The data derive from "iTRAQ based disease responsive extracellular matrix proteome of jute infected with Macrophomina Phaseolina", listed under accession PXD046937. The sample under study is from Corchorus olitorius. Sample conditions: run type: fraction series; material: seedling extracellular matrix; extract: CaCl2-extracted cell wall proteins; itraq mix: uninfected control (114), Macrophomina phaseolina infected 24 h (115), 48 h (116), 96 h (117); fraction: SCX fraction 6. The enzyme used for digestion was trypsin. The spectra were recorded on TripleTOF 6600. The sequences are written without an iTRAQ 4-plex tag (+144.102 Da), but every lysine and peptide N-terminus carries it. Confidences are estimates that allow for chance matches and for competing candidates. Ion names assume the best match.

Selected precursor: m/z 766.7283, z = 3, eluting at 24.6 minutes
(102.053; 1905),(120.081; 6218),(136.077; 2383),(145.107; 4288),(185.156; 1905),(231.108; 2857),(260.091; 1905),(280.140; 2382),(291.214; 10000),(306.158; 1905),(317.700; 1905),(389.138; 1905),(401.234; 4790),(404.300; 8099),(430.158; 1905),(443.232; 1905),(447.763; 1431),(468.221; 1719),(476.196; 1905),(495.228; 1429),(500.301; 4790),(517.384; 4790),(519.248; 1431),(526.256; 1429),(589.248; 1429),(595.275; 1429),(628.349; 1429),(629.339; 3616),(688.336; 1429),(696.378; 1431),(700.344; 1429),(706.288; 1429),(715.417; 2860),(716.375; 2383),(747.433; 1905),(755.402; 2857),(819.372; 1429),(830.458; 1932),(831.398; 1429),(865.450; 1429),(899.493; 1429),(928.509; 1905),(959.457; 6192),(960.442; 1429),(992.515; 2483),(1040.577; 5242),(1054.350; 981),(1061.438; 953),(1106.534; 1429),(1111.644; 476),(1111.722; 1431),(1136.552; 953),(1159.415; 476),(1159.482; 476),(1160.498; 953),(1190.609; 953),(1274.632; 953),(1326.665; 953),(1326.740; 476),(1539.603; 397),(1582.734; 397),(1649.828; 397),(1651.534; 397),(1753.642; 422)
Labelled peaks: 291.214 is y1 +K | 404.300 is y2 +L | 517.384 is y3 +I | 747.433 is y5 +DD | 992.515 is y8 +SSA | 401.234 is b3 +AAN | 500.301 is b4 +V | 629.339 is b5 +E | 716.375 is b6 +S | 959.457 is b9 +GGE | 1106.534 is b10 +F | 755.402 is b7-H2O | 102.053 is imm(E) | 120.081 is imm(F) | 145.107 is whole tag
Peptide matches:
#1 AANVESGGEFTVSSADDILK (confidence 0.99)
Mods: only the fixed ones; Molecular formula: C93[13C]6H160N24[15N]2O36; Theoretical neutral mass: 2297.1631 Da; Precursor mass error: +0.0 ppm; Backbone bonds with an ion: 11 of 19; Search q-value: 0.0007; From protein: Glutaredoxin-dependent peroxiredoxin (COLO4_34817, A0A1R3GJC9); Protein positions: 141-160; Precursor neutral mass: 2297.163 Da